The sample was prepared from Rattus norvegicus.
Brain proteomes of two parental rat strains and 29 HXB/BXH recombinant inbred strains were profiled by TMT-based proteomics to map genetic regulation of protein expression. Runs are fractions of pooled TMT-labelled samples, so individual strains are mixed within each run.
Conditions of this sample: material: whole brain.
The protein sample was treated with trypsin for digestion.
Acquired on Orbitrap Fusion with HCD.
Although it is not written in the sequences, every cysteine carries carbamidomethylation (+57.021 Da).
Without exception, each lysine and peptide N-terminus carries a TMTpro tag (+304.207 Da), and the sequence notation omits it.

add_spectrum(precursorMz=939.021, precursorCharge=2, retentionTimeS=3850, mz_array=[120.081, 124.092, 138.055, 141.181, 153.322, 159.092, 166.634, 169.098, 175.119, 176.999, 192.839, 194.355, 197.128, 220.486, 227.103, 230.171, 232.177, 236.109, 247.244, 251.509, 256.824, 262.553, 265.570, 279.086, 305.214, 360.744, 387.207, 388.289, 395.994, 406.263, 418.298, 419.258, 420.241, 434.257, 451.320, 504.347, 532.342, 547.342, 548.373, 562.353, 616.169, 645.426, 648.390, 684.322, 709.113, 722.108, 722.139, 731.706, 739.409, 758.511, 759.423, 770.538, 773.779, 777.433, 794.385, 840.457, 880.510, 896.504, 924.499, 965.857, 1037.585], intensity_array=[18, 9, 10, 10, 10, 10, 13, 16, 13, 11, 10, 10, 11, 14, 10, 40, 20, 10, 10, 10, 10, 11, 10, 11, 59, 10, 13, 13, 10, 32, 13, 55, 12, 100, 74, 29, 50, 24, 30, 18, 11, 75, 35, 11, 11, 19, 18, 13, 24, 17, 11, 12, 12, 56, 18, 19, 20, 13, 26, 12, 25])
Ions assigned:
* 451.320 = y1 +K
* 739.409 = y3 +CQ
* 840.457 = y4 +T
* 434.257 = b1 +E
* 547.342 = b2 +L
* 648.390 = b3 +T
* 777.433 = b4 +E
* 924.499 = b5 +F
* 1037.585 = b6 +L
* 562.353 = y2-NH3
* 759.423 = b4-H2O
* 406.263 = a1
* 896.504 = a5
* 120.081 = F immonium
* 305.214 = intact tag
Candidate: ELTEFLTCQK (prob. 99%)
Modifications: only the fixed ones
Calculated monoisotopic mass: 1876.0261 Da
Intensity explained: 41%
Backbone bonds with an ion: 8 of 9
Taxon: Rattus norvegicus